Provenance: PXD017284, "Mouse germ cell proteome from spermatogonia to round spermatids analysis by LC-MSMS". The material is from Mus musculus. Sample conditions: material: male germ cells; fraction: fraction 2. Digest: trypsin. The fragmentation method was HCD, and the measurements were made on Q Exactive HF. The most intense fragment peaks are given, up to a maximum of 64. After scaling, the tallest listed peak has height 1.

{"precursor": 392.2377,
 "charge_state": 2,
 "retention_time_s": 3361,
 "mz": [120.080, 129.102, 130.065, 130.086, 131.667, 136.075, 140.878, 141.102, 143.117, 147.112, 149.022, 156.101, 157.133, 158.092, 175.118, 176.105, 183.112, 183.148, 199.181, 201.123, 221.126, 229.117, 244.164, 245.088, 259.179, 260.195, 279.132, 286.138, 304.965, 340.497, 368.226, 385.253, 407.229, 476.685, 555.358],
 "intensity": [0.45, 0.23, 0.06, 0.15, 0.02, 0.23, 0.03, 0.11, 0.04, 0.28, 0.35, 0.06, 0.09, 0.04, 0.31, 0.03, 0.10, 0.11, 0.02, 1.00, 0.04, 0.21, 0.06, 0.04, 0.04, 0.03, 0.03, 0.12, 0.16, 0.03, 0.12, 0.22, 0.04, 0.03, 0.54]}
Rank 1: DLGLPIR (0.70)
Precursor neutral mass: 782.461 Da
Fragment ions: y_1 = 175.118, y_3 = 385.253, y_5 = 555.358, b_2 = 229.117, b_3 = 286.138, y_1-17 = 158.092, y_3-17 = 368.226, a_2 = 201.123